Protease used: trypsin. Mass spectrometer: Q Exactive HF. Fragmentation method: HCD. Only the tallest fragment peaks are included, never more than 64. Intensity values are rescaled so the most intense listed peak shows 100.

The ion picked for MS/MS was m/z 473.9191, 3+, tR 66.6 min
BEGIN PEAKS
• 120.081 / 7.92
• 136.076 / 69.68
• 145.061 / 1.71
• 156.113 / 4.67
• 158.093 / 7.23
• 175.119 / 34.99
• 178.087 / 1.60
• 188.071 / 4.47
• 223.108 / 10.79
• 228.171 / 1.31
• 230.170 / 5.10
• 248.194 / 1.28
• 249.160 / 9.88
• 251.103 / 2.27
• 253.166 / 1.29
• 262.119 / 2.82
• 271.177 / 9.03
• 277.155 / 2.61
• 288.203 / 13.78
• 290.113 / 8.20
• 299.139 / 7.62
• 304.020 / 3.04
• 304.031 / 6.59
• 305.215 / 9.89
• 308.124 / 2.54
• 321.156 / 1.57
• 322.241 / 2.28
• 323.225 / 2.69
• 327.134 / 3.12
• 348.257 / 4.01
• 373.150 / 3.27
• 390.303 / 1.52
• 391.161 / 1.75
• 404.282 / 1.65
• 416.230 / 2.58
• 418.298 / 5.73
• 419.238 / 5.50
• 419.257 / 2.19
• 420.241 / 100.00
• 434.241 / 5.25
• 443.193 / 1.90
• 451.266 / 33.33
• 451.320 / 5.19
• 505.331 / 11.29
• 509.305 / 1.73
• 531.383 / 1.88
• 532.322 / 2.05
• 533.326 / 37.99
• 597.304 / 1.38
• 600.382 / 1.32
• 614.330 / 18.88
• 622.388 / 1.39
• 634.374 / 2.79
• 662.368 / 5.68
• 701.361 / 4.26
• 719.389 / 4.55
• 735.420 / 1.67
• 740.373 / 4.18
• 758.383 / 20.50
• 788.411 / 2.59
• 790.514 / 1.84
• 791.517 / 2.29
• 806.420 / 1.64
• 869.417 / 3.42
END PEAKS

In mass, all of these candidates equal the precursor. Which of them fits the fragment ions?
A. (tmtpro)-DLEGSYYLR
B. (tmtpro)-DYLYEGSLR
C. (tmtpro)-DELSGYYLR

Final answer: A, (tmtpro)-DLEGSYYLR. The b and y ion matches total 11 for A, 3 for B and 8 for C.

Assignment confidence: secure, 99%
Peak identities: 175.119 y1+ +R | 288.203 y2+ +L | 451.266 y3+ +Y | 614.330 y4+ +Y | 701.361 y5+ +S | 758.383 y6+ +G | 420.241 b1+ +(tmtpro)-D | 533.326 b2+ +L | 662.368 b3+ +E | 719.389 b4+ +G | 806.420 b5+ +S | 158.093 y1-NH3+ | 271.177 y2-NH3+ | 434.241 y3-NH3+ | 597.304 y4-NH3+ | 740.373 y6-H2O+ | 869.417 y7-H2O+ | 788.411 b5-H2O+ | 505.331 a2+ | 634.374 a3+ | 145.061 int. GS | 223.108 int. SY-CO | 249.160 int. YL-CO | 251.103 int. SY | 277.155 int. YL | 290.113 int. GSY-H2O | 299.139 int. YY-CO | 308.124 int. GSY | 327.134 int. YY | 136.076 Imm-Y | 305.215 whole tag